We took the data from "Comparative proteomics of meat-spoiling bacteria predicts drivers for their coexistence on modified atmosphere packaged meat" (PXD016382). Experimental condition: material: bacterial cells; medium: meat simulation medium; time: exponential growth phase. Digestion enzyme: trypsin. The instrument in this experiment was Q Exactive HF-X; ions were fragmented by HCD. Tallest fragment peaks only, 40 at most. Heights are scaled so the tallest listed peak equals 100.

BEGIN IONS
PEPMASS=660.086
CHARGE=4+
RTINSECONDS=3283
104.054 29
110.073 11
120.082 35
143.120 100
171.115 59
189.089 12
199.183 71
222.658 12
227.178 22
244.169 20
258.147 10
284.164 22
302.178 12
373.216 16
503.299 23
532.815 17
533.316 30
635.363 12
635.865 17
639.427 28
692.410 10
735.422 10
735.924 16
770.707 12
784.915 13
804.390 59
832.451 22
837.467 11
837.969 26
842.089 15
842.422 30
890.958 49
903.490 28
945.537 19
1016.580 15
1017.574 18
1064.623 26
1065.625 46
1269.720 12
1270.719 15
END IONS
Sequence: ILTNYDHPDAFETDLFVSDLRR, probable, 90%
PTMs: none
Molecular formula: C118H177N31O38
Monoisotopic mass: 2636.2871 Da
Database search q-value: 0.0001
Observed mass: 2636.315 Da
Assigned peaks: 110.073 imm H, 120.082 imm F, 199.183 a(2), 222.658 y(3)++, 227.178 b(2), 503.299 y(8)++, 770.707 y(19)+++, 784.915 y(13)++, 804.390 y(20)+++, 842.089 y(21)+++, 842.422 y(14)++, 890.958 y(15)++